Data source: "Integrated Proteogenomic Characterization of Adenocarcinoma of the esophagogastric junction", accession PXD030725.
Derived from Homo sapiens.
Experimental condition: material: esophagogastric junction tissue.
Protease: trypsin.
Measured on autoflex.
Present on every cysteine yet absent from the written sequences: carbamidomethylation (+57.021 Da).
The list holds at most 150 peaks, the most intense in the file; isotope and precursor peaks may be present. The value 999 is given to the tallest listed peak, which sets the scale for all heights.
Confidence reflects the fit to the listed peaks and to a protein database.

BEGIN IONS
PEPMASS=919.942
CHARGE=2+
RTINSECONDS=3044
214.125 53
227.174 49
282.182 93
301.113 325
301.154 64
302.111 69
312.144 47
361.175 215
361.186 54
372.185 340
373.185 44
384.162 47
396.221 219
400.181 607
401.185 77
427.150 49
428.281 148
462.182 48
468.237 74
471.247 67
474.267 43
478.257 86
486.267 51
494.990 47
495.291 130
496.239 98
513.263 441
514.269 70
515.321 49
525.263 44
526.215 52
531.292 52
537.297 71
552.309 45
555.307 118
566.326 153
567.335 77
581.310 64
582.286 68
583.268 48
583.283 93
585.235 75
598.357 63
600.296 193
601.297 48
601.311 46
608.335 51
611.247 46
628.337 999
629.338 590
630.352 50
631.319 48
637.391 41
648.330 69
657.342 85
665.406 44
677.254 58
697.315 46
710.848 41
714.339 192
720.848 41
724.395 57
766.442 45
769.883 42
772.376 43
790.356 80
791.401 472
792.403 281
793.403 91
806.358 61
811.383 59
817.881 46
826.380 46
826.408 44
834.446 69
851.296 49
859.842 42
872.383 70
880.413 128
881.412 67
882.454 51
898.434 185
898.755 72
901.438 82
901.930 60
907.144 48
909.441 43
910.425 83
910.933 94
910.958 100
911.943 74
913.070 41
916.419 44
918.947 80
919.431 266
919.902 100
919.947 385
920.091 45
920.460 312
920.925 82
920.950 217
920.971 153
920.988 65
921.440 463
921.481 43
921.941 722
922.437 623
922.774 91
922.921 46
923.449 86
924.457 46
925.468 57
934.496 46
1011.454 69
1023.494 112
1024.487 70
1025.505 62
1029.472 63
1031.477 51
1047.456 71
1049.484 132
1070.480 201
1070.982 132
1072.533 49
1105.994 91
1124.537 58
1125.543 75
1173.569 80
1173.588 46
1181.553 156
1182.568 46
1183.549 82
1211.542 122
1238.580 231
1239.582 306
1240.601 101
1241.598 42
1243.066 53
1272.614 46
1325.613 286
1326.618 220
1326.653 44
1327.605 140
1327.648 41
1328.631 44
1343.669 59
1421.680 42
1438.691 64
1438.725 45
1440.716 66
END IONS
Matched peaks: 428.281 y4 | 496.239 b5 | 515.321 y5 | 630.352 y6 | 648.330 b7-H2O | 882.454 y9-H2O | 910.958 precursor-H2O++ | 1072.533 y11 | 1173.569 y12 | 1272.614 y13 | 1326.653 y14-NH3 | 1327.648 y14-NH3 13C | 1343.669 y14
Leading candidate: [-17.0265]-QDAVVAVTGDGVNDSPALK
Match confidence: probable, 90%
Elemental formula: C78H127N21O30
Backbone bonds with an ion: 7 of 18
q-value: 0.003
Species: Homo sapiens
Residues the ladder does not order: Q1-V5, G9-N13, P16-K19